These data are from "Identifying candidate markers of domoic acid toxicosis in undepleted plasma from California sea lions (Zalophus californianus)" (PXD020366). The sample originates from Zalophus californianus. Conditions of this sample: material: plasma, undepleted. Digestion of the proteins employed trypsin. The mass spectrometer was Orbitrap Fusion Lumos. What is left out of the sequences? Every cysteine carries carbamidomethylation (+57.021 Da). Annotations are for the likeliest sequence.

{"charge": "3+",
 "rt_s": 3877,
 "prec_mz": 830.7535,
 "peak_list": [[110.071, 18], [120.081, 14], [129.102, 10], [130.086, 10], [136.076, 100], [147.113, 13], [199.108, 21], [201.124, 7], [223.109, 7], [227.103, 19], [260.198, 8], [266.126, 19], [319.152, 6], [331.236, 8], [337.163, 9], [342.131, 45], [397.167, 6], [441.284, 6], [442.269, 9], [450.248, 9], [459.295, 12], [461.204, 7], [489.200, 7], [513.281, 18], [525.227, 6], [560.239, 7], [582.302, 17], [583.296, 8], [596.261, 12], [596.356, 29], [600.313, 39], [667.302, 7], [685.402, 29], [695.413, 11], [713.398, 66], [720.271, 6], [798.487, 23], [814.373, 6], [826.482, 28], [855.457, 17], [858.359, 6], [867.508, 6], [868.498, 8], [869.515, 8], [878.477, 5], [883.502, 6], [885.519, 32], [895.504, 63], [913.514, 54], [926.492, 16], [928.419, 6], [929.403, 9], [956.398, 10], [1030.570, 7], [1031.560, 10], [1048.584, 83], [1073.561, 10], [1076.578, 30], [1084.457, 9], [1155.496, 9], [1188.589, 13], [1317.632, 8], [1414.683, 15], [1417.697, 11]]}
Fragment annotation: y1 +K = 147.113, y2 +L = 260.198, y3 +A = 331.236, y4 +Q = 459.295, y5 +H = 596.356, y7 +CV = 855.457, y8 +A = 926.492, y9 +F = 1073.561, y10 +D = 1188.589, y11 +E = 1317.632, y12 +P = 1414.683, b4 = 513.281, b5 +S = 600.313, b6 +L = 713.398, b7 +L = 826.482, b8 +S = 913.514, b9 +Y = 1076.578, b12 +PED = 1417.697, y1-18 = 129.102, y1-17 = 130.086, y4-18 = 441.284, y4-17 = 442.269, b5-18 = 582.302, b8-18 = 895.504, a6 = 685.402, a7 = 798.487, a8 = 885.519, a9 = 1048.584, int(PE-28) = 199.108, int(SL) = 201.124, int(PE) = 227.103, int(HQ) = 266.126, int(HQA) = 337.163, int(PED) = 342.131, int(CVH) = 397.167, int(HQAL) = 450.248, int(PEDF) = 489.200, int(CVHQ) = 525.227, int(PEDFA) = 560.239, int(PEDFAC) = 720.271, imm H = 110.071, imm F = 120.081, imm Y = 136.076
ID: RNLESLLSYPEDFACVHQALK 99%
Modified residues: only the fixed ones | Theoretical neutral mass: 2489.2373 Da | Precursor mass error: +0.6 ppm | Matched intensity: 86% | Cleavages seen: 16 of 20 | Protein: Plasma protease C1 inhibitor (SERPING1, A0A6J2BVP3) | Measured neutral mass: 2489.239 Da | Residues the ladder does not order: R1-E4, C15-V16